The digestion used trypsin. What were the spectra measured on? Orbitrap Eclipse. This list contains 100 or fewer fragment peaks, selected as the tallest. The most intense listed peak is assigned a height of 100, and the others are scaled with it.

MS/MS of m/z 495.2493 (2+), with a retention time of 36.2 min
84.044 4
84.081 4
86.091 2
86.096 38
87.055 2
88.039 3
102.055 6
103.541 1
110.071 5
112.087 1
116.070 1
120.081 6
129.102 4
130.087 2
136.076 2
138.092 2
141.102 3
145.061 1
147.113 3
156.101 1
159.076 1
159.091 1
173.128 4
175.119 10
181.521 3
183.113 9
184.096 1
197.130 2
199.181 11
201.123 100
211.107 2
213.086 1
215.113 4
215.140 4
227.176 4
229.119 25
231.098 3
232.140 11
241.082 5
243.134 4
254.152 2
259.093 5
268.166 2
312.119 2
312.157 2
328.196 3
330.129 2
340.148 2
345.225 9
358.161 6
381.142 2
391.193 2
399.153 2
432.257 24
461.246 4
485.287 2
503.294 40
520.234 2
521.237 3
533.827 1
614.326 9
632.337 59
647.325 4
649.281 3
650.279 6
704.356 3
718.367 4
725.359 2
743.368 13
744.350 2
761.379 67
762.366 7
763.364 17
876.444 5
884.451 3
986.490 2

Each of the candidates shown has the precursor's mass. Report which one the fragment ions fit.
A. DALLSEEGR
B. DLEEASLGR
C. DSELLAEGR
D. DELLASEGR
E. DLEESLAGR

Candidate B. Matches (b and y ions) = 2 for A, 9 for B, 2 for C, 4 for D and 7 for E.

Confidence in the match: confident
Annotated peaks: E-H2O immonium (84.044), L/I immonium (86.096), a1 (88.039), E immonium (102.055), R-NH3 immonium (112.087), int(AS) (159.076), y1 (175.119), a2 (201.123), b2-H2O (211.107), y2-NH3 (215.113), int(LE-CO) (215.140), b2 (229.119), int(EE-CO) (231.098), y2 (232.140), int(EE-H2O) (241.082), int(LE) (243.134), int(EE) (259.093), int(EEA-H2O) (312.119), y3-NH3 (328.196), int(EEA) (330.129), b3-H2O (340.148), y3 (345.225), b3 (358.161), y4 (432.257), y5-H2O (485.287), y5 (503.294), y6-H2O (614.326), y6 (632.337), y7-H2O (743.368), y7-NH3 (744.350), y7 (761.379)
Looks chimeric with: LLLEESER (2+, m/z 494.77): b2 (227.176), y3 (391.193), y4 (520.234), y5 (649.281), y6 (762.366)